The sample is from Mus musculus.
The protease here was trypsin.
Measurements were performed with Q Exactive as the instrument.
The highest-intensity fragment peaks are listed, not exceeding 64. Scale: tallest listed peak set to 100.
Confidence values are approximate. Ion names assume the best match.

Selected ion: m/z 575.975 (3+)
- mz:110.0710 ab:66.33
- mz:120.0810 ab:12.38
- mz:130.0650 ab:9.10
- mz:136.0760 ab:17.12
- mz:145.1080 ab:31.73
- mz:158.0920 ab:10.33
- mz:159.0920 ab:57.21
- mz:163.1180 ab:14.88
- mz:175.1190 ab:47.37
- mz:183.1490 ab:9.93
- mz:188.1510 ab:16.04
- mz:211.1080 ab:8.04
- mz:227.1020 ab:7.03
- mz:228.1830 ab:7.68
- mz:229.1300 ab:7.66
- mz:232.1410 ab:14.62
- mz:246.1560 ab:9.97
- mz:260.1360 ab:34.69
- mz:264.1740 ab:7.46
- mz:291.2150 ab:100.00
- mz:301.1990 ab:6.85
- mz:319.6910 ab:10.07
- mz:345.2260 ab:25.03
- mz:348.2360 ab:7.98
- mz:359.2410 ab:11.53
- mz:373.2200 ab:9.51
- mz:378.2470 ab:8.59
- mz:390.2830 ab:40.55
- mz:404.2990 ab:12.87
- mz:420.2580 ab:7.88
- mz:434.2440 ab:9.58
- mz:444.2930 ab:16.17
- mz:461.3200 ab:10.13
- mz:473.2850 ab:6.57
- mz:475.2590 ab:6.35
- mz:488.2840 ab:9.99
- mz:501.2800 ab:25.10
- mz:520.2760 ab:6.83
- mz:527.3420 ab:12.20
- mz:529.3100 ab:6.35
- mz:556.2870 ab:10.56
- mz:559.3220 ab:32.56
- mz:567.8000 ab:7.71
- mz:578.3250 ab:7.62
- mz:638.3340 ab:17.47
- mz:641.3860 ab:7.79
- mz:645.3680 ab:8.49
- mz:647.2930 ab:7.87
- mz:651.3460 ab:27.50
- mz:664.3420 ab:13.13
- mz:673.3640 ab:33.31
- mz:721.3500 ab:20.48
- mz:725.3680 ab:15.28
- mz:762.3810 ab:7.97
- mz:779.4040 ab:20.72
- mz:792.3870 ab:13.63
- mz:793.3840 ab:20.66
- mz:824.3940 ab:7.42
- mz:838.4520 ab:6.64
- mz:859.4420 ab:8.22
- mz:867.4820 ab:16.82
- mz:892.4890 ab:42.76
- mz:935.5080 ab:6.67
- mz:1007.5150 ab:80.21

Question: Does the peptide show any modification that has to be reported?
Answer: Yes: an iTRAQ 4-plex tag on the N-terminus and an iTRAQ 4-plex tag on K12.

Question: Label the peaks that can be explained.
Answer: 110.0710 is H immonium, 145.1080 is tag ion, 159.0920 is W immonium, 232.1410 is b1, 264.1740 is y3(2+), 291.2150 is y1, 345.2260 is b2, 390.2830 is y2, 434.2440 is y6(2+), 444.2930 is b3, 527.3420 is y3, 559.3220 is b4, 641.3860 is y4, 645.3680 is a5, 673.3640 is b5, 859.4420 is b6, 867.4820 is y6

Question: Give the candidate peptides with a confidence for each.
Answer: (+144.10)-SIVDNWPENHVK(+144.10) - confident

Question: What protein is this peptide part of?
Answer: NAD-dependent malic enzyme, mitochondrial (Me2, Q99KE1), residues 145 to 156.